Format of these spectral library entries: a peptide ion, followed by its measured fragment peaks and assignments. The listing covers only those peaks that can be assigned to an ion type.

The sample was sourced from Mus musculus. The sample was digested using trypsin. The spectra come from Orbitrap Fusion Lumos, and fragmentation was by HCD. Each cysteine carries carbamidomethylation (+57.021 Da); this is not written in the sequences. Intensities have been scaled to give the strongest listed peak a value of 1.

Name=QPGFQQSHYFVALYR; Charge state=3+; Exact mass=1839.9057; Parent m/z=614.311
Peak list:
175.12 ... 0.147 y1
208.11 ... 0.131 b2-H2O
209.09 ... 0.345 b2-NH3
225.10 ... 0.113 internal-SH
338.18 ... 0.102 y2
413.18 ... 0.089 b4-NH3
446.71 ... 0.302 b8-H2O 2+
451.27 ... 0.168 y3
522.30 ... 0.514 y4
528.24 ... 0.188 b9-H2O 2+
534.78 ... 0.167 y8 2+
578.30 ... 0.124 y9 2+
601.77 ... 0.126 b10-H2O 2+
608.30 ... 0.956 prec-H2O 3+
621.37 ... 0.564 y5
633.32 ... 0.148 y10-H2O 2+
633.82 ... 0.235 y10-NH3 2+
642.32 ... 0.119 y10 2+
668.32 ... 0.094 b6-H2O
697.35 ... 0.347 y11-H2O 2+
697.85 ... 0.740 y11-NH3 2+
706.35 ... 0.131 y11 2+
755.35 ... 0.283 b7-H2O
768.44 ... 1.000 y6
779.90 ... 0.131 y12 2+
799.89 ... 0.120 y13-NH3 2+
808.40 ... 0.419 y13 2+
892.40 ... 0.181 b8-H2O
893.40 ... 0.119 b8-NH3
931.50 ... 0.867 y7
1068.56 ... 0.191 y8
1155.60 ... 0.166 y9
Confidence: confident, 99%

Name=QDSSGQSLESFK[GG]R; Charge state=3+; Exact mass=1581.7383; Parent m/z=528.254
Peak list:
145.06 ... 0.034 internal-SG
173.13 ... 0.086 internal-SL-CO
175.12 ... 0.146 y1
186.09 ... 0.063 internal-GQ
201.12 ... 0.099 internal-SL
227.07 ... 0.063 b2-NH3
243.13 ... 0.038 internal-LE
244.09 ... 0.067 b2
326.18 ... 0.052 y4 2+
360.15 ... 0.033 internal-SSGQ
381.70 ... 0.086 y5-H2O 2+
417.26 ... 0.124 y2
457.17 ... 0.046 b5-H2O
475.18 ... 0.065 b5
564.32 ... 0.191 y3
574.79 ... 0.045 y9-NH3 2+
585.23 ... 0.104 b6-H2O
603.23 ... 0.051 b6
633.33 ... 0.037 y4-H2O
651.36 ... 0.887 y4
672.26 ... 0.292 b7-H2O
673.25 ... 0.159 b7-NH3
690.26 ... 0.114 b7
762.39 ... 0.143 y5-H2O
780.40 ... 1.000 y5
893.48 ... 0.179 y6
980.52 ... 0.264 y7
Confidence: confident, 99%

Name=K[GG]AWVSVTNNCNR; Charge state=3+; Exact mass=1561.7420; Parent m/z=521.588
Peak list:
175.12 ... 0.168 y1
449.19 ... 0.205 y3
472.25 ... 0.220 internal-WVSV
500.26 ... 0.234 b3
563.23 ... 0.390 y4
599.33 ... 0.195 b4
668.35 ... 0.566 b5-H2O
677.28 ... 0.723 y5
686.36 ... 0.373 b5
761.30 ... 0.234 y6-NH3
778.33 ... 1.000 y6
785.43 ... 0.271 b6
Confidence: confident, 99%

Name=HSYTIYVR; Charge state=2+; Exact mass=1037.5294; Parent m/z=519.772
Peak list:
110.07 ... 1.000 imm. H
136.08 ... 0.110 imm. Y
158.09 ... 0.026 y1-NH3
175.12 ... 0.207 y1
197.10 ... 0.093 a2
207.09 ... 0.038 b2-H2O
225.10 ... 0.464 b2
257.16 ... 0.041 y2-NH3
388.16 ... 0.038 b3
420.22 ... 0.049 y3-NH3
437.25 ... 0.046 y3
471.20 ... 0.020 b4-H2O
510.77 ... 0.796 prec-H2O 2+
550.33 ... 0.066 y4
584.28 ... 0.026 b5-H2O
602.29 ... 0.032 b5
651.38 ... 0.185 y5
814.45 ... 0.583 y6
883.47 ... 0.040 y7-H2O
901.47 ... 0.890 y7
Confidence: confident, 99%